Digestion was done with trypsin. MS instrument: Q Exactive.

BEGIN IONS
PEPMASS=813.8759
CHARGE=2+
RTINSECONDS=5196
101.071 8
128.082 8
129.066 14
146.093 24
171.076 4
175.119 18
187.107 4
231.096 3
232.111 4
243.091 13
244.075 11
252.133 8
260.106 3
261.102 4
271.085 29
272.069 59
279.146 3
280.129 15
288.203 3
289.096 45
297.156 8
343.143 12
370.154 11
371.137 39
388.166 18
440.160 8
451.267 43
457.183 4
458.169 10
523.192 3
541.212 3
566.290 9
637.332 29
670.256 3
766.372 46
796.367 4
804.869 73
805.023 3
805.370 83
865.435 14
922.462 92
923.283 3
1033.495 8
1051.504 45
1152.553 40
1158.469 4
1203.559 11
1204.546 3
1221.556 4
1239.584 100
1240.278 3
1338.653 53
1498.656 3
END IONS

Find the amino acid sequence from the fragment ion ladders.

At charge 2+, a precursor m/z of 813.8759 gives a neutral mass of 1625.737 Da.

y ions in order from the C-terminus, measured from water plus a proton (19.018):
y1 175.119: +156.101 = R
y2 288.203: +113.084 = L/I
y3 451.267: +163.064 = Y
y4 566.290: +115.023 = D
y5 637.332: +71.042 = A
y6 766.372: +129.040 = E
y7 865.435: +99.063 = V
y8 922.462: +57.027 = G
y9 1051.504: +129.042 = E
y10 1152.553: +101.049 = T
y11 1239.584: +87.031 = S
y12 1338.653: +99.069 = V
Difference between MH+ and the last y ion: 288.09 = a gap, perhaps C(+57.02) + Q

In the b series, reading runs from the N-terminus and begins at a proton (1.007):
b2 289.096: +288.089 = a gap, perhaps C(+57.02) + Q
b3 388.166: +99.070 = V

That gives [288.089]VSTEGVEADYLR; these steps do not settle the rest. Read L as L or I.

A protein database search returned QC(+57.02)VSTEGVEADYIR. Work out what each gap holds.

288.089: QC(+57.02), 288.089 by calculation
Total: 1625.736 Da calculated, 1625.737 Da from the precursor.

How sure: 0.99
Fragment ions: 101.071 a1, 175.119 y1, 187.107 internal VS, 231.096 internal TE, 232.111 internal C(+57.02)V-CO, 260.106 internal C(+57.02)V, 261.102 a2, 271.085 b2-H2O, 272.069 b2-NH3, 288.203 y2, 289.096 b2, 370.154 b3-H2O, 371.137 b3-NH3, 388.166 b3, 451.267 y3, 457.183 b4-H2O, 458.169 b4-NH3, 566.290 y4, 637.332 y5, 766.372 y6, 804.869 parent-H2O^2, 805.370 parent-H2O^2 13C, 865.435 y7, 922.462 y8, 1033.495 y9-H2O, 1051.504 y9, 1152.553 y10, 1158.469 b11-H2O, 1239.584 y11, 1338.653 y12